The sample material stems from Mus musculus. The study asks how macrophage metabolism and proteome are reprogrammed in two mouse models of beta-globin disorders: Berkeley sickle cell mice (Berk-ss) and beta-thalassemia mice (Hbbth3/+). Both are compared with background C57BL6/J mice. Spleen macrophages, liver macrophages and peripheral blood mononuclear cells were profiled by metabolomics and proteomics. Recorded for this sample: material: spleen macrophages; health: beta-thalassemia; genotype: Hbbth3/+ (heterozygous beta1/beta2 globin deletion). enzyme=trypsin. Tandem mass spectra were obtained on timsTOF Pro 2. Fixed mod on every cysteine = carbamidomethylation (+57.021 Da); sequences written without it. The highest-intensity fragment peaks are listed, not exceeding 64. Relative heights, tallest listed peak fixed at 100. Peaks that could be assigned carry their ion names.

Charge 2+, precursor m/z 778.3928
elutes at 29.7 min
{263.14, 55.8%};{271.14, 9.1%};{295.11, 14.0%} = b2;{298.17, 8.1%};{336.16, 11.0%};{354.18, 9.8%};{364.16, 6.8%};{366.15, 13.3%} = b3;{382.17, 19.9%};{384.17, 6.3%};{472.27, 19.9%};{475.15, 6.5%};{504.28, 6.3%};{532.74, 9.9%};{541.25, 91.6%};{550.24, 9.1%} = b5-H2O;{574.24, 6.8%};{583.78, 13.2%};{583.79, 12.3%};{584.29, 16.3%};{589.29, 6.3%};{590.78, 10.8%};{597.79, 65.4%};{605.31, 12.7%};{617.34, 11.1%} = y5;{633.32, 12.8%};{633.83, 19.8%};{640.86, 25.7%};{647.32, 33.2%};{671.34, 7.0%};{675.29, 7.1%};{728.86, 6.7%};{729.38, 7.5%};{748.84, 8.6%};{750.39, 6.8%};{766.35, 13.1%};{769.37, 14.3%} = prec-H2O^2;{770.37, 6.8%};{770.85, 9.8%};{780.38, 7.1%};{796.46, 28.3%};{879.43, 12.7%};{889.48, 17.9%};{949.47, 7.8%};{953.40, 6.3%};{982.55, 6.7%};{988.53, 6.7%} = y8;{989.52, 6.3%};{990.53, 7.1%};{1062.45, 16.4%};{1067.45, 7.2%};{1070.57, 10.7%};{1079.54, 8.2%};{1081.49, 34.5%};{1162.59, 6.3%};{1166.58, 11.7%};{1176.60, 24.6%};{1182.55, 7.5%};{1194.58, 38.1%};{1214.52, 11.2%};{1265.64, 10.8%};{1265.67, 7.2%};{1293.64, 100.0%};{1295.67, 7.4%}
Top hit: M(ox)FATTLEEPTMLR
Chance of being right: 85%
Alternatives: something else [15%]
Formula: C67H110N16O22S2
Theoretical neutral mass: 1554.7422 Da
Error: +18.5 ppm
Share of listed intensity explained: 7%
Species: Mus musculus
Residues the ladder does not order: M1-F2, L6-E8, P9-R13